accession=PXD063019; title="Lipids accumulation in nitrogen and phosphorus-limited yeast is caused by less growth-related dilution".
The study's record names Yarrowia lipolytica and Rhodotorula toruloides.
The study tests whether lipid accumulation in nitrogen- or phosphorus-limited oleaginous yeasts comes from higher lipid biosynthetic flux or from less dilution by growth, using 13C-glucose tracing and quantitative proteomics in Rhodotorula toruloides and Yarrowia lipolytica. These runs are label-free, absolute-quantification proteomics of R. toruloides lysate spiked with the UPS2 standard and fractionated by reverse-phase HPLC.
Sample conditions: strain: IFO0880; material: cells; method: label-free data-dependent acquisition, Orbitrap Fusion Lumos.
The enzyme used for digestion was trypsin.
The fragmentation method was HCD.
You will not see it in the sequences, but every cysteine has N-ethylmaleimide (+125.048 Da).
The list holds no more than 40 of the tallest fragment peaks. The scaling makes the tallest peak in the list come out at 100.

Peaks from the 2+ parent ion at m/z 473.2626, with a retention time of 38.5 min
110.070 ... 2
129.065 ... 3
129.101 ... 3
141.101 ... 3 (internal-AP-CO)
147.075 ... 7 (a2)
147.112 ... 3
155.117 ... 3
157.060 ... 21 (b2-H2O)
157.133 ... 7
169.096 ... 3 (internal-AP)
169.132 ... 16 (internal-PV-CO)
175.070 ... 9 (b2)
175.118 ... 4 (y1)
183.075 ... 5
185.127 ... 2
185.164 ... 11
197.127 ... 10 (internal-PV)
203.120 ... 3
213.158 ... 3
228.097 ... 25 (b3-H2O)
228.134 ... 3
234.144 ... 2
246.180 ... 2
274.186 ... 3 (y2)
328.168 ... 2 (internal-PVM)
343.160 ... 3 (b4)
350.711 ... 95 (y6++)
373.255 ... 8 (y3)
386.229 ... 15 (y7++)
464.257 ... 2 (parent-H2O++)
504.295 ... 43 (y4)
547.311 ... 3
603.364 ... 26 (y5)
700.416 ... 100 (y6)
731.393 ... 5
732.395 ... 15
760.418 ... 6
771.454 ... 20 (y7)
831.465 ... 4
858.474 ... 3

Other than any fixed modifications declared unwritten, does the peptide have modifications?
The answer is no.

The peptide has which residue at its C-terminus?
Arginine [R].

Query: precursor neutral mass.
944.511 Da, i.e. (m/z − 1.00728) × 2.

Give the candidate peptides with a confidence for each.
SSAPVMVVR
Probability: 0.99